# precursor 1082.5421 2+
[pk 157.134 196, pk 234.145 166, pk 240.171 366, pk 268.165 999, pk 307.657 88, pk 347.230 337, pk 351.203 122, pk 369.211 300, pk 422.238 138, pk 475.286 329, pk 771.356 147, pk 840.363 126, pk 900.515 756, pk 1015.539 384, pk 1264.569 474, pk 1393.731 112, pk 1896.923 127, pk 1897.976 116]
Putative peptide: [Delta:H(2)C(2)]-LQTASDESYKDPTNIQLSK
Est. probability: 0.40
Matched peaks: y2 at 234.15; y3 at 347.23; y4 at 475.29; y8 at 900.52; y9 at 1015.54; y12 at 1393.73; y17 at 1896.92; b2 at 268.17; b3 at 369.21; b7 at 771.36; b11 at 1264.57; b3-18 at 351.20; b4-18 at 422.24; b8-18 at 840.36; a2 at 240.17

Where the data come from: The sample under study is from Mus musculus. The sample: material: whole brain lysate immunoprecipitate; treatment: control IgG IP; extract: gel plug in-gel tryptic digest. Proteolysis was carried out with trypsin. The measurements were made on Q Exactive Plus.